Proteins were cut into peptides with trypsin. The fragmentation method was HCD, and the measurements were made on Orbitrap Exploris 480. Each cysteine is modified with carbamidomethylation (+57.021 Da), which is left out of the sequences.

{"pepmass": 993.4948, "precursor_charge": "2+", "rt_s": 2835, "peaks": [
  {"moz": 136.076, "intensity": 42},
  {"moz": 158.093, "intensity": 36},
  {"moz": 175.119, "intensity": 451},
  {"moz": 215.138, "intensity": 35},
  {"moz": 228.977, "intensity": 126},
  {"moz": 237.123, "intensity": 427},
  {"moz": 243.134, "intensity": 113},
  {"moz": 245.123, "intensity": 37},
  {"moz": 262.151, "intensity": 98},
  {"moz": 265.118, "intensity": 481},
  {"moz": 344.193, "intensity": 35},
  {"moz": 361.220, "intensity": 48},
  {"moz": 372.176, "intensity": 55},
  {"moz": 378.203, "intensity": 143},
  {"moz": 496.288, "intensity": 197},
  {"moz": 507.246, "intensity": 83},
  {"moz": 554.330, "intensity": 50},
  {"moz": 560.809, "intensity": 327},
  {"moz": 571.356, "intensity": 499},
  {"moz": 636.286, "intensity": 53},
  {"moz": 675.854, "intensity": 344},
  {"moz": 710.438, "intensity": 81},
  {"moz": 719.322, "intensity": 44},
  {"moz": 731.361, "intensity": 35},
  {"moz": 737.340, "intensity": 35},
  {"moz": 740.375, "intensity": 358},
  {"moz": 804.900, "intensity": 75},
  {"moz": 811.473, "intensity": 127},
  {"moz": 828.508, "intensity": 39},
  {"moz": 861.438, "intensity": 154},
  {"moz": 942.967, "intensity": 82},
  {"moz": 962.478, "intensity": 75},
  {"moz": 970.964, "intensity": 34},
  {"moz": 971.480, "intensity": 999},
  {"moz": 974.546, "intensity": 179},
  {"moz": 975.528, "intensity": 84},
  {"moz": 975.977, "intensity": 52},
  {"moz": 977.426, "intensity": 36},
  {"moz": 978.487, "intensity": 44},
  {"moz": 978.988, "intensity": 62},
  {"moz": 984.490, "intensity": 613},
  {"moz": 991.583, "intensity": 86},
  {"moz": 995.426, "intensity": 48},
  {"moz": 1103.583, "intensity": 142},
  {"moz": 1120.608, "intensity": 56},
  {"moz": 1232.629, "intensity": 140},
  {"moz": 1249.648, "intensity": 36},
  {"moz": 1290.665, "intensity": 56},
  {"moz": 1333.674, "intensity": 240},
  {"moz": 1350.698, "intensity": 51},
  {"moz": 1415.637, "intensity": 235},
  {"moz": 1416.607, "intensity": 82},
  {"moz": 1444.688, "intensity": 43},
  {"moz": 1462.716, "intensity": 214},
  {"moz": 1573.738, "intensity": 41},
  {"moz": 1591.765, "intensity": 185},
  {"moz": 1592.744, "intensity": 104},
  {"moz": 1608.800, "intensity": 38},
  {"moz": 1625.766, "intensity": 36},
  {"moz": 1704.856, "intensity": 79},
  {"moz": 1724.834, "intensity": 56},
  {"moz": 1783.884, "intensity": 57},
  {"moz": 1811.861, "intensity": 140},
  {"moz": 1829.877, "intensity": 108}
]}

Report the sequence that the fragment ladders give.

The neutral mass of the precursor (m/z 993.4948, 2+) is 1984.975 Da.

y series, reading in from the C-terminus, initial value water plus a proton (19.018):
y1 175.119: +156.101 = R
y2 262.151: +87.032 = S
y3 361.220: +99.069 = V
y5 571.356: +210.136 = a gap, perhaps L/I + P
y7 828.508: +257.152 = a gap, perhaps E + K, or R + T
y9 1120.608: +292.100 = a gap, perhaps E + Y
y10 1249.648: +129.040 = E
y11 1350.698: +101.050 = T
y13 1608.800: +258.102 = maybe E + E
Between the last y ion and the whole peptide (MH+): 377.18 = a gap that this step does not resolve

b series read N-terminus first; origin at a proton (1.007):
b2 265.118: +264.111 = a gap, perhaps T + Y
b3 378.203: +113.085 = L/I
b4 507.246: +129.043 = E
b5 636.286: +129.040 = E
b6 737.340: +101.054 = T
b8 995.426: +258.086 = maybe E + E
b(n) 1415.637: +420.211 = a gap that this step does not resolve
b(n) 1625.766: +210.129 = a gap, perhaps L/I + P
b(n) 1724.834: +99.068 = V
b(n) 1811.861: +87.027 = S
What remains between the final b ion and the whole peptide (MH+, less water)? 156.11 = R

Joining the ladders at b 995.426 and y 1120.608: 129.04 = E
Joining the ladders at b 995.426 and y 828.508: 163.06 = Y

Combined: [264.111 Da]LEETEEY[257.152 Da][210.129 Da]VSR. These steps give only the mass of each gap. Read L as L or I.

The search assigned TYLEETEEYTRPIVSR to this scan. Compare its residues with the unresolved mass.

- TY: calculated 264.111, observed 264.111
- TR: calculated 257.149, observed 257.152
- PI: calculated 210.137, observed 210.129
Its calculated mass is 1984.974 Da, and the precursor gives 1984.975.

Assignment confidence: 0.99
Interpreted peaks: 136.076 (imm(Y)); 158.093 (y1-NH3); 175.119 (y1); 215.138 (internal LE-CO); 237.123 (a2); 243.134 (internal LE); 245.123 (y2-NH3); 262.151 (y2); 265.118 (b2); 344.193 (y3-NH3); 361.220 (y3); 372.176 (internal LEE); 378.203 (b3); 496.288 (y8^2+); 507.246 (b4); 554.330 (y5-NH3); 560.809 (y9^2+); 571.356 (y5); 636.286 (b5); 675.854 (y11^2+); 710.438 (y6-NH3); 719.322 (b6-H2O); 731.361 (y12-H2O^2+); 737.340 (b6); 740.375 (y12^2+); 804.900 (y13^2+); 811.473 (y7-NH3); 828.508 (y7); 861.438 (y14^2+); 942.967 (y15^2+); 974.546 (y8-NH3); 984.490 (parent-H2O^2+); 995.426 (b8); 1103.583 (y9-NH3); 1120.608 (y9); 1232.629 (y10-NH3); 1249.648 (y10); 1333.674 (y11-NH3); 1350.698 (y11); 1415.637 (b11); 1462.716 (y12-NH3); 1591.765 (y13-NH3); 1608.800 (y13); 1625.766 (b13); 1704.856 (y14-NH3); 1724.834 (b14); 1783.884 (a15); 1811.861 (b15)